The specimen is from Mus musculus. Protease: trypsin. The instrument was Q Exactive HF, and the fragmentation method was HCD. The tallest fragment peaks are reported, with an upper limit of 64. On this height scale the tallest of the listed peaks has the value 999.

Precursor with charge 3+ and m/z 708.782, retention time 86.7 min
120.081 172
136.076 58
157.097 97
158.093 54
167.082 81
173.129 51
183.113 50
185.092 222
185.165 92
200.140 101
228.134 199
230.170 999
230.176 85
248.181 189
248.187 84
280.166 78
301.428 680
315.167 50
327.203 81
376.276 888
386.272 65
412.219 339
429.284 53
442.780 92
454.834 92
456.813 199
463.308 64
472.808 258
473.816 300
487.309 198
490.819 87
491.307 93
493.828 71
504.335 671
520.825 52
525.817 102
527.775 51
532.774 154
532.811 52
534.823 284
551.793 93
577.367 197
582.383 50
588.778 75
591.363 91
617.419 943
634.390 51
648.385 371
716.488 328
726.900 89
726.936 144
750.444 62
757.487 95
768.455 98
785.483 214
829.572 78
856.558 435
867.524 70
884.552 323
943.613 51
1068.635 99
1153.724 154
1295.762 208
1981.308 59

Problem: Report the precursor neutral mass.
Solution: Evaluating 3 × (m/z − 1.00728) gives 2123.324 Da.

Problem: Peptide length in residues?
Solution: The peptide is 15 residues long.

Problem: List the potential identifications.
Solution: (+229.16)-RLQGTVPSLNLVLQK(+229.16) [99%]

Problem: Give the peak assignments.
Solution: tag ion 230.170, y3+ 617.419, y1+ 376.276, y2+ 504.335, a6+ 856.558, b10++ 648.385, int PSLN 412.219, y4+ 716.488, b6+ 884.552, b8++ 534.823, int PS 185.092, b5+ 785.483, b10+ 1295.762, int LN 228.134, y2-NH3+ 487.309, b8-H2O++ 525.817, int LN-CO 200.140, b8+ 1068.635, b5-NH3+ 768.455, int PS-CO 157.097, a5+ 757.487, b7++ 491.307, b6++ 442.780, b9++ 591.363, int PS-H2O 167.082, int NLV 327.203, y5+ 829.572, b6-NH3+ 867.524, b1+ 386.272, y6+ 943.613, int SLN 315.167